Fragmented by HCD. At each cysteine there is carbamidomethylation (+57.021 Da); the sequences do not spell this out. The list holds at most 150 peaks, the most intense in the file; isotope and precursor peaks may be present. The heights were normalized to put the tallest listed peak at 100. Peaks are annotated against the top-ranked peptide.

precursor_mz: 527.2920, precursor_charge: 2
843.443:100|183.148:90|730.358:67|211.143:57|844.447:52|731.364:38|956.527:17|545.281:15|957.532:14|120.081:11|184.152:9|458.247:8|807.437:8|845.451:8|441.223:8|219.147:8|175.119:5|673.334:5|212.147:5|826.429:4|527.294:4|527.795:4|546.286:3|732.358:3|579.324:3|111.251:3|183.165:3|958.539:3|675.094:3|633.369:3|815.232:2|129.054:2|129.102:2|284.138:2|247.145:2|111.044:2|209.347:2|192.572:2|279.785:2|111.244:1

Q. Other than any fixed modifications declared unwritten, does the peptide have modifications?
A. No modifications to list.

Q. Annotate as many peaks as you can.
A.
175.119	y1
183.148	a2
184.152	a2 iso1
211.143	b2
212.147	b2 iso1
284.138	int. PW
441.223	y3-NH3
458.247	y3
527.294	p++
527.795	p++ iso1
545.281	y4
546.286	y4 iso1
673.334	y5
730.358	y6
731.364	y6 iso1
843.443	y7
844.447	y7 iso1
845.451	y7 iso2
956.527	y8
957.532	y8 iso1
958.539	y8 iso2

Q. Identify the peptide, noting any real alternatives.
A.
- PLLGQSPWR (almost certain, 99%)

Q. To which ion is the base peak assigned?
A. Assignment for m/z 843.443: y7, i.e. the last 7 residues (LGQSPWR), charge 1+.

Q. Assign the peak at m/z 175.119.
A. The ion y1 accounts for m/z 175.119: the last residue (R), charge 1+.

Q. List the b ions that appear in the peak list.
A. b2.